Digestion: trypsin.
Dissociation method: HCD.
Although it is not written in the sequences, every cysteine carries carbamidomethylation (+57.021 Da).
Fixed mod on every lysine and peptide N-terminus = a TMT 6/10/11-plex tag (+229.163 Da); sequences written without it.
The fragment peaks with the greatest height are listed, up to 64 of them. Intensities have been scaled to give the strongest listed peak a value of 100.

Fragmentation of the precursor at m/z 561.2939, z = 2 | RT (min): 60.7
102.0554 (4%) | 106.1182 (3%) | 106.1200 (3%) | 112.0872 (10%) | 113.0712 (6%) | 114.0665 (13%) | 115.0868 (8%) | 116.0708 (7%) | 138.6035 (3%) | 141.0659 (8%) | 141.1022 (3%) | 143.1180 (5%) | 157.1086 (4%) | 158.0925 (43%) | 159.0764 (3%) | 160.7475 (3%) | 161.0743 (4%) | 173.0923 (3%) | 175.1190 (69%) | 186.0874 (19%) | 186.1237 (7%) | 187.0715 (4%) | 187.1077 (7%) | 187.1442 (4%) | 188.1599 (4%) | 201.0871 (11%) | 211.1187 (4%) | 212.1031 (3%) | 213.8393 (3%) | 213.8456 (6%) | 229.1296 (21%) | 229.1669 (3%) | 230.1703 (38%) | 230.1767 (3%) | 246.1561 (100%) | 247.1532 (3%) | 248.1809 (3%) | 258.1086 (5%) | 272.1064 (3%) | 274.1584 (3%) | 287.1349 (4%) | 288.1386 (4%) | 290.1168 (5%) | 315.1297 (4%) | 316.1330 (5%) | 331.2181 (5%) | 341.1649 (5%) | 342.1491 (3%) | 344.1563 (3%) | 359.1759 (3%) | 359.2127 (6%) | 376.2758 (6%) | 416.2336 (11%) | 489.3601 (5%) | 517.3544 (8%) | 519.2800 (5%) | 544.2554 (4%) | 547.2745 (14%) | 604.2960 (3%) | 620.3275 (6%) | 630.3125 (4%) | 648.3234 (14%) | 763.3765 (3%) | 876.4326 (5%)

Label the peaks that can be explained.
175.1190 (y_1) | 246.1561 (y_2) | 763.3765 (y_7) | 359.2127 (b_1) | 416.2336 (b_2) | 547.2745 (b_3) | 648.3234 (b_4) | 876.4326 (b_6) | 157.1086 (y_1-H2O) | 158.0925 (y_1-NH3) | 229.1296 (y_2-NH3) | 344.1563 (y_3-NH3) | 630.3125 (b_4-H2O) | 331.2181 (a_1) | 519.2800 (a_3) | 620.3275 (a_4) | 159.0764 (int DA-CO) | 187.0715 (int DA) | 272.1064 (int GMT-H2O) | 290.1168 (int GMT) | 102.0554 (imm(E)) | 112.0872 (imm(R-NH3)) | 230.1703 (whole tag)

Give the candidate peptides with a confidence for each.
EGMTIDAR - 99%